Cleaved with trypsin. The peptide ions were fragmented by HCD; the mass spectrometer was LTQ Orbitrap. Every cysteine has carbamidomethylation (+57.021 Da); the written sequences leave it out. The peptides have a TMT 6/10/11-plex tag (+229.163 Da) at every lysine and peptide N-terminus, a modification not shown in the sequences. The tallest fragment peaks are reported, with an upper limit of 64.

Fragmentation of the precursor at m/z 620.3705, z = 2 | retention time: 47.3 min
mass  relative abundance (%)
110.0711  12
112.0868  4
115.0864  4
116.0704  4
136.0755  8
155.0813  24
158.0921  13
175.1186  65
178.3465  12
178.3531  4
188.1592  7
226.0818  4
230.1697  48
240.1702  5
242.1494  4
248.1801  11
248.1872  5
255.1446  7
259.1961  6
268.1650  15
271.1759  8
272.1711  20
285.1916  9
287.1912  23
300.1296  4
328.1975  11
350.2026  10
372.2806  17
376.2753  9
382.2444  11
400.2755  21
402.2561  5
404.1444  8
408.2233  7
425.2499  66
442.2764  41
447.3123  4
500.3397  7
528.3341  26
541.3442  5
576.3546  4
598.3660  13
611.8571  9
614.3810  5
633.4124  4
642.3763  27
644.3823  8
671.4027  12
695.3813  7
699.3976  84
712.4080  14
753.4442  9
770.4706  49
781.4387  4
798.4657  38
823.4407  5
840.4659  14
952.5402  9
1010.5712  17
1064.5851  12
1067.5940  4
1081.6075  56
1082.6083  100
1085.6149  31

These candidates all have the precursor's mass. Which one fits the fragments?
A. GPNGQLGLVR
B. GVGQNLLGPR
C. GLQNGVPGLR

Answer C: GLQNGVPGLR. In terms of matched b and y ions, the counts are 2 for A, 5 for B and 14 for C.

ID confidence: 0.99
Matched peaks: 175.1186 y1; 442.2764 y4; 541.3442 y5; 271.1759 y5^2+; 598.3660 y6; 712.4080 y7; 840.4659 y8; 287.1912 b1; 400.2755 b2; 528.3341 b3; 642.3763 b4; 699.3976 b5; 798.4657 b6; 952.5402 b8; 158.0921 y1-NH3; 328.1975 y3-NH3; 425.2499 y4-NH3; 695.3813 y7-NH3; 823.4407 y8-NH3; 781.4387 b6-NH3; 259.1961 a1; 372.2806 a2; 500.3397 a3; 614.3810 a4; 671.4027 a5; 770.4706 a6; 611.8571 p-NH3^2+; 155.0813 int. PG; 242.1494 int. LQ; 268.1650 int. PGL; 300.1296 int. QNG; 112.0868 R-NH3 immonium; 230.1697 whole tag